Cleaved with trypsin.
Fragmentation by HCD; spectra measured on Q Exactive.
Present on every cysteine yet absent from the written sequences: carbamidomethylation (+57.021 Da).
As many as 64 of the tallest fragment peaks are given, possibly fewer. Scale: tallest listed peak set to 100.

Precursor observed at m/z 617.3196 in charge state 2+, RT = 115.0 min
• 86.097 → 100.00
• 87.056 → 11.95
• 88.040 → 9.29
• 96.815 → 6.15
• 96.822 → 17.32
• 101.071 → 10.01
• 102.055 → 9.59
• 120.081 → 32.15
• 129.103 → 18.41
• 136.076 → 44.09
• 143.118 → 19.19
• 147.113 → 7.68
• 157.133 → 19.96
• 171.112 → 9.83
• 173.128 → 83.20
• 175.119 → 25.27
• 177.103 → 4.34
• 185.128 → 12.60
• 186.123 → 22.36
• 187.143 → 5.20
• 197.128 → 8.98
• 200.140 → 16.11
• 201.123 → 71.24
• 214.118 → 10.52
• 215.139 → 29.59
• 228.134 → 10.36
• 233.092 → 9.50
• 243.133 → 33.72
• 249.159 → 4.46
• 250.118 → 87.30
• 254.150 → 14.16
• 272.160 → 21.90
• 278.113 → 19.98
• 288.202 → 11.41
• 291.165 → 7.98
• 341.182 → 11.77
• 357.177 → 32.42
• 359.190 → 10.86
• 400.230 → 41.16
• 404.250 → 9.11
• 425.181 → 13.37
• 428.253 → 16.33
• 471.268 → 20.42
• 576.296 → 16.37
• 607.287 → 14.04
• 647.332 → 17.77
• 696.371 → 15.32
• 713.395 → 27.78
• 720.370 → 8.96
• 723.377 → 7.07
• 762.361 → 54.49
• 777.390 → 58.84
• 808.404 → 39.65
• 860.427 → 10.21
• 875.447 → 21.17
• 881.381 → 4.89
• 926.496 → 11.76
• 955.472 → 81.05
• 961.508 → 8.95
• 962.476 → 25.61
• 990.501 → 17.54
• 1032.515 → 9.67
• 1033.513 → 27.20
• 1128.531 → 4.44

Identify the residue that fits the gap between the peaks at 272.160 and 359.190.
gap=87.030; residue=serine (S); residue mass=87.032

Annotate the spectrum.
{"y1 +K": 147.113, "y3 +SG": 291.165, "y4 +L": 404.250, "y6 +GD": 576.296, "y7 +A": 647.332, "y8 +N[+0.9840]": 762.361, "y9 +L": 875.447, "y10 +S": 962.476, "y11 +A": 1033.513, "b2 +SL": 201.123, "b3 +A": 272.160, "b4 +S": 359.190, "y1-H2O": 129.103, "y2-H2O": 186.123, "b3-H2O": 254.150, "b4-H2O": 341.182, "a2": 173.128, "LN[+0.9840]AG internal": 357.177, "imm(L/I)": 86.097, "imm(D)": 88.040}

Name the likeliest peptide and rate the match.
SLASLN[+0.9840]AGDLSGK (confidence 0.99)